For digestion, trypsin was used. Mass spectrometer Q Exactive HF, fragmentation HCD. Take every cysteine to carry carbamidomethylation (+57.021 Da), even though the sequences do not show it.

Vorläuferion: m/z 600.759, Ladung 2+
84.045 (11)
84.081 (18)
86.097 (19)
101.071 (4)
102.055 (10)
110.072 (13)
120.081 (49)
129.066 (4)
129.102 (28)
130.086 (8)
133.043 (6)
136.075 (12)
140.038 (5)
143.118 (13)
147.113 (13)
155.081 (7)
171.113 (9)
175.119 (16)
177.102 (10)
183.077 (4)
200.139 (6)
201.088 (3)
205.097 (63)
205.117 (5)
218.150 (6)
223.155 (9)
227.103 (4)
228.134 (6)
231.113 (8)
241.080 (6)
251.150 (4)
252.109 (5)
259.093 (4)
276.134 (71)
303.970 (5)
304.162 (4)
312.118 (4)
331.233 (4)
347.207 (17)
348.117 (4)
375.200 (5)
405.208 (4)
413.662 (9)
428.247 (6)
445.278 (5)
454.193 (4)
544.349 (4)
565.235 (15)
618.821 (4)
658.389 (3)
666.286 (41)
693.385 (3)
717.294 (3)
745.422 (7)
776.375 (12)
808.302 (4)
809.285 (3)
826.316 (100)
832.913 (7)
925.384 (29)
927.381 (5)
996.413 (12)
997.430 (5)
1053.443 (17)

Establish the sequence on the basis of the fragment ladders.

The precursor at m/z 600.759 with charge 2+ has a neutral mass of 1199.503 Da.

y-ion series, C-terminus onward, starting at 19.018 (water plus a proton):
y1 175.119: +156.101 = R
y2 304.162: +129.043 = E
y3 405.208: +101.046 = T
y4 565.235: +160.027 = C(+57.02)
y5 666.286: +101.051 = T
y6 826.316: +160.030 = C(+57.02)
y7 925.384: +99.068 = V
y8 996.413: +71.029 = A
y9 1053.443: +57.030 = G
From the last y ion to the whole peptide (MH+): 147.07 = F

The b-ion series, read from the N-terminus, with a start of 1.007 (one proton):
b2 205.097: +204.090 = a gap consistent with F + G
b3 276.134: +71.037 = A
b4 375.200: +99.066 = V

matched_peptide = FGAVCTCTER; calculated_mass = 1199.506 Da.

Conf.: very high
Matched peaks: E-H2O immonium 84.045, int. GA-CO 101.071, E immonium 102.055, F immonium 120.081, int. GA 129.066, C(cam) immonium 133.043, int. AV-CO 143.118, int. AV 171.113, y1 175.119, a2 177.102, b2 205.097, int. GAV 228.134, b3 276.134, y2 304.162, a4 347.207, b4 375.200, y3 405.208, y6++ 413.662, y7-H2O++ 454.193, y4 565.235, y5 666.286, y6-H2O 808.302, y6-NH3 809.285, y6 826.316, y7 925.384, y8 996.413, y9 1053.443